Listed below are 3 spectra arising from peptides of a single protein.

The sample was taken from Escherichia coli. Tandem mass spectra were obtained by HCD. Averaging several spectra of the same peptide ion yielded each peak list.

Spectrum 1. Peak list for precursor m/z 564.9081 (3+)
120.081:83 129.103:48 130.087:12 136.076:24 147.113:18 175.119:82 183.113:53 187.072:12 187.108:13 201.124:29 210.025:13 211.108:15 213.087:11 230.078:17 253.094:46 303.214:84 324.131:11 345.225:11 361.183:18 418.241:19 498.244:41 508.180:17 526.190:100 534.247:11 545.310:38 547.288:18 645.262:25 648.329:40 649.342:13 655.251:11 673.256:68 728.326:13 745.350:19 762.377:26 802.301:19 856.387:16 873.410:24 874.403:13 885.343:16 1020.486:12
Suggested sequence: HDASDFET(+27.99)NTEDKR
Confidence: very high
Other possibilities: none
Labelled peaks: y(1) (175.119); y(2) (303.214); y(3) (418.241); y(4) (547.288); y(5) (648.329); y(6) (762.377); b(2) (253.094); b(3) (324.131); b(5) (526.190); b(6) (673.256); b(7) (802.301); y(6)-NH3 (745.350); y(7)-H2O (873.410); b(5)-H2O (508.180); b(6)-H2O (655.251); a(6) (645.262); int DA (187.072); Imm-F (120.081); y(5) 13C (649.342); y(7)-H2O 13C (874.403)

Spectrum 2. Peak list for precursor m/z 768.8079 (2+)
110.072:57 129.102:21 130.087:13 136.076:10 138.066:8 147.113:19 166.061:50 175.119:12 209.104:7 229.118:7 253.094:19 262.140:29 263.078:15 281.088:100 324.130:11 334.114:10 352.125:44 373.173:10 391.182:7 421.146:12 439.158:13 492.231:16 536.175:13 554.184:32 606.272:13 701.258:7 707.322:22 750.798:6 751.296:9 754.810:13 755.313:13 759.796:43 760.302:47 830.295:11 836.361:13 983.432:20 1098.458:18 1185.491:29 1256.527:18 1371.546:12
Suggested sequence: (+27.99)-HDASDFETNTEDK
Confidence: very high
Other possibilities: none
Labelled peaks: y(1) (147.113); y(2) (262.140); y(3) (391.182); y(4) (492.231); y(5) (606.272); y(6) (707.322); y(7) (836.361); y(8) (983.432); y(9) (1098.458); y(10) (1185.491); y(11) (1256.527); y(12) (1371.546); b(1) (166.061); b(2) (281.088); b(3) (352.125); b(4) (439.158); b(5) (554.184); b(6) (701.258); b(7) (830.295); y(1)-H2O (129.102); y(1)-NH3 (130.087); y(3)-H2O (373.173); b(2)-H2O (263.078); b(3)-H2O (334.114); b(4)-H2O (421.146); b(5)-H2O (536.175); a(1) (138.066); a(2) (253.094); a(3) (324.130); prec-H2O^2 (759.796); prec-NH3^2 (760.302); Imm-H (110.072)

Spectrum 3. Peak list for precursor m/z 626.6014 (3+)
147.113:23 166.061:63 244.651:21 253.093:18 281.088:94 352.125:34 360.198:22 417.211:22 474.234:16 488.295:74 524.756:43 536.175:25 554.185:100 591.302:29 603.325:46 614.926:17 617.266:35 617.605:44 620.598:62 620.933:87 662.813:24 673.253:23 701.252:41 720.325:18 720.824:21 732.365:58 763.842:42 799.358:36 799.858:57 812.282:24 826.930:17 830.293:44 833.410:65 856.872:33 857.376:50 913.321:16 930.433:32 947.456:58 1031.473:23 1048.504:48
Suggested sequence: (+27.99)-HDASDFETNTEDKRQG
Confidence: very high
Other possibilities: none
Labelled peaks: y(3) (360.198); y(4) (488.295); y(4)^2 (244.651); y(5) (603.325); y(6) (732.365); y(7) (833.410); y(7)^2 (417.211); y(8) (947.456); y(8)^2 (474.234); y(9) (1048.504); y(9)^2 (524.756); y(11)^2 (662.813); y(12)^2 (720.325); y(13)^2 (763.842); y(14)^2 (799.358); y(15)^2 (856.872); b(1) (166.061); b(2) (281.088); b(3) (352.125); b(5) (554.185); b(6) (701.252); b(7) (830.293); y(8)-NH3 (930.433); y(9)-NH3 (1031.473); b(5)-H2O (536.175); b(7)-H2O (812.282); a(2) (253.093); a(6) (673.253); prec-H2O^3 (620.598); prec-NH3^3 (620.933); y(12)^2 13C (720.824); y(14)^2 13C (799.858); y(15)^2 13C (857.376)

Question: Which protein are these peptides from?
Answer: Disulfide-bond oxidoreductase YghU (yghU, Q46845).

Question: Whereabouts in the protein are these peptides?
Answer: HDASDFETNTEDK (273-285), HDASDFETNTEDKR (273-286), HDASDFETNTEDKRQG (273-288).

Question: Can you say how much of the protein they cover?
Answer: 16/288 residues (6%).